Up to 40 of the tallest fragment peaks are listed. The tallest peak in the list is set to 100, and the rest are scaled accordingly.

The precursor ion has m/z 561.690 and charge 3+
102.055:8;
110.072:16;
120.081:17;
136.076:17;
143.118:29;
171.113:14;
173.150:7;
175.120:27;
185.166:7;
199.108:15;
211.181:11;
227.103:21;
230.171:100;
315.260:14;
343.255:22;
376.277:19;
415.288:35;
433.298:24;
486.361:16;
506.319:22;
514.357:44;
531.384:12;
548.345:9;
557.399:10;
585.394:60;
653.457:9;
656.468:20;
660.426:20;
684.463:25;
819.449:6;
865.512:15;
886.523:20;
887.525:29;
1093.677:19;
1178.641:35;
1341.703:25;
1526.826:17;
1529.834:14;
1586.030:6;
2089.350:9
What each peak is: [(376.28, "y1+"), (433.30, "y2+"), (660.43, "y4+"), (886.52, "y6+"), (171.11, "b2+"), (585.39, "b4+"), (684.46, "b5+"), (415.29, "y2-H2O+"), (143.12, "a2+"), (557.40, "a4+"), (656.47, "a5+"), (514.36, "internal VGK[TMT6plex]"), (102.06, "immonium E"), (230.17, "whole tag")]
Likeliest peptide: AVGK[TMT6plex]VIPELNGK[TMT6plex]
Match confidence: 0.99
Matched intensity: 51%; Taxon: Homo sapiens; Measured neutral mass: 1682.048 Da

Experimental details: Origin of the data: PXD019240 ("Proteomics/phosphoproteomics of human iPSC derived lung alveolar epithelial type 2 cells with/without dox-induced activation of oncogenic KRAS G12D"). The sample derives from Homo sapiens. Recorded for this sample: strain: iPSC line with NKX2-1 GFP and SFTPC tdTomato reporters; material: iPSC-derived alveolar epithelial type 2 cells; genotype: doxycycline-inducible KRAS G12D in AAVS1; extract: whole proteome; tmt mix: doxycycline vs vehicle. Digestion: trypsin. Instrument used: Q Exactive HF-X. The peak lists were processed by MaxQuant, which moves fragments of known charge to their 1+ m/z.